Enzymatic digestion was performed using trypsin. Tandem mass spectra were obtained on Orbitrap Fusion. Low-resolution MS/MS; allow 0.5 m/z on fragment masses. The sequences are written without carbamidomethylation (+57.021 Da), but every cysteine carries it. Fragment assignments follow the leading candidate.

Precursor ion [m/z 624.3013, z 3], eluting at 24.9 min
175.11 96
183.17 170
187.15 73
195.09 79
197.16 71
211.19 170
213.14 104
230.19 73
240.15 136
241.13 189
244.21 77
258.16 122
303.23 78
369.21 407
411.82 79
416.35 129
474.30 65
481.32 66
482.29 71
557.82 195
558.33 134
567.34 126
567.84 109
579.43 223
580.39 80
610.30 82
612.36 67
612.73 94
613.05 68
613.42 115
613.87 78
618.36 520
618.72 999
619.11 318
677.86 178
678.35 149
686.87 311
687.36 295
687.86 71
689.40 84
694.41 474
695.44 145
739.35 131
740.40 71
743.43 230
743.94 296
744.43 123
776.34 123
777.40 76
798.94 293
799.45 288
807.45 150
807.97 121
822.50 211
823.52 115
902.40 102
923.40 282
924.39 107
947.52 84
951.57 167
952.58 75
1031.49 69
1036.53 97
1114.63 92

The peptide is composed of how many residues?
It has 14 residues.

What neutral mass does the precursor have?
1869.882 Da, which is the difference m/z − 1.00728 multiplied by 3.

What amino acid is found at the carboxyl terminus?
R = arginine.

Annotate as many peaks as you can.
y1 = 175.11, a2 = 230.19, b2-H2O = 240.15, b2-NH3 = 241.13, b2 = 258.16, y2 = 303.23, b3-NH3 = 369.21, y6++ = 411.82, y3 = 416.35, b4-H2O = 481.32, b4-NH3 = 482.29, y8++ = 557.82, y4 = 579.43, y4 M+1 = 580.39, b5-H2O = 610.30, prec-H2O+++ = 618.72, y10++ = 686.87, y5 = 694.41, y5 M+1 = 695.44, b6-H2O = 739.35, y11++ = 743.43, y12++ = 807.45, y6 = 822.50, y6 M+1 = 823.52, b7-H2O = 902.40, y7 = 951.57, y7 M+1 = 952.58, b8-H2O = 1031.49, y8 = 1114.63

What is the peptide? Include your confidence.
QEQLEEYEKDYLQR (confident)

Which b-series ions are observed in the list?
b2.

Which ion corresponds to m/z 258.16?
The identity of the m/z 258.16 peak is b2: the first 2 residues (QE), charge 1+.

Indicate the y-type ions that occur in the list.
y1, y2, y3, y4, y5, y6, y7, y8, y10, y11 and y12.

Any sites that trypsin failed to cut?
No cut occurred after K9, so the count is 1.